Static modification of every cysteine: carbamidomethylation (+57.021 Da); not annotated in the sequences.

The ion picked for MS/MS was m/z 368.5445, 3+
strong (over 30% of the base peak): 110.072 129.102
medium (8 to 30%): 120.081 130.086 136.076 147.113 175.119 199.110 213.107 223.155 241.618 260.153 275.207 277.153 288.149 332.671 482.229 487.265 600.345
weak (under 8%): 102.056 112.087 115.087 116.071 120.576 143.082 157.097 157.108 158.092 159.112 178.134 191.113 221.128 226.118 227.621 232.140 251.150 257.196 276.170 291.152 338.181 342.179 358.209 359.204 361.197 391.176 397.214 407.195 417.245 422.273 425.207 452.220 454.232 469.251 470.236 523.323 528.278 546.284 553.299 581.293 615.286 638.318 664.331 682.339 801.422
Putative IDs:
- RMHGVTFKK: 0.99
Calculated monoisotopic mass: 1102.6070 Da
Cleavages seen: 7 of 8
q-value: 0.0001
Protein match: 60s ribosomal protein (NCU08344, Q7RW15)
Protein positions: 30-38
Organism: Neurospora crassa
Precursor neutral mass: 1102.612 Da
Stretches of unproven order: R1-M2
Peak identities: immonium H (110.07) | immonium R-17 (112.09) | immonium F (120.08) | y1-18 (129.10) | y1-17 (130.09) | y1 (147.11) | GV internal (157.10) | b3(2+) (213.11) | b4(2+) (241.62) | y2-18 (257.20) | a2 (260.15) | y2 (275.21) | FK internal (276.17) | b2 (288.15) | b5(2+) (291.15) | b6-18(2+) (332.67) | a3 (397.21) | b3-18 (407.20) | y3 (422.27) | b3 (425.21) | a4 (454.23) | b4 (482.23) | y4 (523.32) | a5 (553.30) | b5 (581.29) | b6-18 (664.33) | b6 (682.34)

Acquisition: The biological material was derived from Neurospora crassa. Recorded for this sample: strain: FGSC 2489; genotype: wild type; medium: Vogel's salts, pre-grown on 2% sucrose; treatment: glucomannodextrins; dose: 2 mM; time: 2 minute. Digestion protease: trypsin. Acquisition was done on Q Exactive.